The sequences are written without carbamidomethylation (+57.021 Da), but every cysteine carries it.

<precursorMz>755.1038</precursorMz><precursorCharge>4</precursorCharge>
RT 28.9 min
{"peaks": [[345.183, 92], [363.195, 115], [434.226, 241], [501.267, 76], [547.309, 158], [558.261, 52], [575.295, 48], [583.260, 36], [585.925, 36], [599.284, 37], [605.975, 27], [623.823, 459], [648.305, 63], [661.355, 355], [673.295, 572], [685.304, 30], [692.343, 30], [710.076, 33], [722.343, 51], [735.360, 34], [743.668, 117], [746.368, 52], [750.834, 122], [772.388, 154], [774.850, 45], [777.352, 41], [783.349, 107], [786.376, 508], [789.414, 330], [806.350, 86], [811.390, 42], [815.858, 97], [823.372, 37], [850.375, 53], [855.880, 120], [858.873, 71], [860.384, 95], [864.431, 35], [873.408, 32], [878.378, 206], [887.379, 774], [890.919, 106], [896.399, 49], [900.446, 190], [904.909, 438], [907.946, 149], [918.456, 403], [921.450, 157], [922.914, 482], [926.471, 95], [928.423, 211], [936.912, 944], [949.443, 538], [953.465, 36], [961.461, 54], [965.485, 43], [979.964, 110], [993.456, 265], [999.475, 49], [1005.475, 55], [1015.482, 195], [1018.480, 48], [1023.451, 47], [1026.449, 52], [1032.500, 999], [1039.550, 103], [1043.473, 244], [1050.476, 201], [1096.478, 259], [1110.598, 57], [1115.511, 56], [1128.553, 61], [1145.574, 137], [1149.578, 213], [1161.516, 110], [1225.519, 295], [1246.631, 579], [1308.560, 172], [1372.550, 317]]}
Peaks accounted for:
ion	m/z
y9	1032.50
b16++	936.91
b15++	887.38
b6	673.30
b8	949.44
b7	786.38
y8	918.46
y6	661.36
y7	789.41
b11	1372.55
b10	1225.52
b17++	993.46
b9	1096.48
y4	434.23
b15-H2O++	878.38
b18++	1050.48
y9-NH3	1015.48
y8-H2O	900.45
b11-CH4SO	1308.56
y5	547.31
a8	921.45
y7-NH3	772.39
y10	1145.57
b12++	750.83
b19+++	743.67
b10-CH4SO	1161.52
b13-H2O++	806.35
b14++	858.87
y10-NH3	1128.55
y17++	961.46
b5	558.26
Proposed sequence: TREGNDLYM(ox)EM(ox)KESGVINEQNLAESK
Conf.: toss-up, 50%
Close rivals: TREGNDLYM(ox)EM(ox)KESGVINEQNIAESK (toss-up, 50%)
The sequence fits with Ile and with Leu.
Precursor neutral mass: 3016.386 Da

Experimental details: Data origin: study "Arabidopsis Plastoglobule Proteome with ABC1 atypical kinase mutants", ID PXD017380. The sample originates from Arabidopsis thaliana. Protease for the digest: trypsin. Measurements were performed with Q Exactive as the instrument.